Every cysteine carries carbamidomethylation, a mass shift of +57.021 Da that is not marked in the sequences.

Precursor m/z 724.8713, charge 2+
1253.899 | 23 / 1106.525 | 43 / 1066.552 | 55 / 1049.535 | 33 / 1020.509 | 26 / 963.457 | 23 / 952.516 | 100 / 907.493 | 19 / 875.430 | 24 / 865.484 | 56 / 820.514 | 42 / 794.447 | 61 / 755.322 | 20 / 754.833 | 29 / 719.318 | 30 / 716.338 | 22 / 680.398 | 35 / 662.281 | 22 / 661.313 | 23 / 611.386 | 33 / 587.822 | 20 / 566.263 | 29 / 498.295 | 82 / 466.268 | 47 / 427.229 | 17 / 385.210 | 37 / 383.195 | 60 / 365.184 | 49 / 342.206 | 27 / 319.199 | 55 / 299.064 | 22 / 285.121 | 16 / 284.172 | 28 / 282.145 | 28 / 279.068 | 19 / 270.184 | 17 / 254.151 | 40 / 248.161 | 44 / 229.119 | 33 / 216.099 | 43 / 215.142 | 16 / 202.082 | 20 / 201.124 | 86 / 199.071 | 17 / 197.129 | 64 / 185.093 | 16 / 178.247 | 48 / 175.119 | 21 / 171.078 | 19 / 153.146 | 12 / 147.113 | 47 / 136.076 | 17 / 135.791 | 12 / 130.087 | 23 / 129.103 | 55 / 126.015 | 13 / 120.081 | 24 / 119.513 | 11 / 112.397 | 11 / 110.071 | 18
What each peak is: 147.113 is y1 +K | 248.161 is y2 +T | 319.199 is y3 +A | 466.268 is y4 +F | 680.398 is y6 +TL | 794.447 is y7 +N | 865.484 is y8 +A | 952.516 is y9 +S | 1066.552 is y10 +N | 282.145 is b3 +[-17.0265]-QAV | 383.195 is b4 +T | 129.103 is y1-H2O | 130.087 is y1-NH3 | 1049.535 is y10-NH3 | 365.184 is b4-H2O | 566.263 is b6-H2O | 254.151 is a3 | 120.081 is imm(F)
Candidate: [-17.0265]-QAVTNSANTLFATK
Assignment confidence: 99%
Runners-up: nothing close
PTMs: cyclisation to pyroglutamate on the N-terminus; Calculated monoisotopic mass: 1447.7307 Da; Error: -1.8 ppm; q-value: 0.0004; Stretches of unproven order: Q1-V3, T9-L10

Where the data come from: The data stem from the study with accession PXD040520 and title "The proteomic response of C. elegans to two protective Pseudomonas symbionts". Organism(s): Caenorhabditis elegans. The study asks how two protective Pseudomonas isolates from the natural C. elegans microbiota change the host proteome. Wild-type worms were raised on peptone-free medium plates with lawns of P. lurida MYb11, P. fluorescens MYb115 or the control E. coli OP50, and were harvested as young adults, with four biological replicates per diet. Sample conditions: material: whole body; genotype: wild type; treatment: Escherichia coli OP50 (control); time: 12 h post L4 (young adult); medium: peptone-free medium plates. Protease: trypsin. Instrument = Orbitrap Fusion Lumos; fragmentation = HCD.